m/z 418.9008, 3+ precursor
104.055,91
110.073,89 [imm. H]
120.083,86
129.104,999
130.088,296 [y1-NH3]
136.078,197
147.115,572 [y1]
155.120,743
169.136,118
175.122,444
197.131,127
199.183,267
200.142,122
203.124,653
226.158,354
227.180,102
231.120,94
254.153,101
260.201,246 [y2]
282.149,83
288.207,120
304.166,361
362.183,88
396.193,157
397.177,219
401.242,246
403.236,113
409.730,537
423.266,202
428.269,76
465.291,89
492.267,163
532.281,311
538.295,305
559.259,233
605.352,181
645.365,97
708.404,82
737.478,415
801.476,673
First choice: SEHLTAENIIK (0.60)
Measured neutral mass: 1253.681 Da

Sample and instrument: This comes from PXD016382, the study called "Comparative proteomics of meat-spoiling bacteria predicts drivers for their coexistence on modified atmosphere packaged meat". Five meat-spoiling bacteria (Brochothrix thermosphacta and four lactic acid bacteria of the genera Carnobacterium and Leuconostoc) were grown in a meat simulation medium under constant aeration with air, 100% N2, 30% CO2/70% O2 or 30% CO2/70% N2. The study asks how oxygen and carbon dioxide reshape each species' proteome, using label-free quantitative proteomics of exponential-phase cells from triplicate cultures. Sample details: material: bacterial cells; medium: meat simulation medium; time: exponential growth phase. Enzyme: trypsin. The spectra come from Q Exactive HF-X, and fragmentation was by HCD.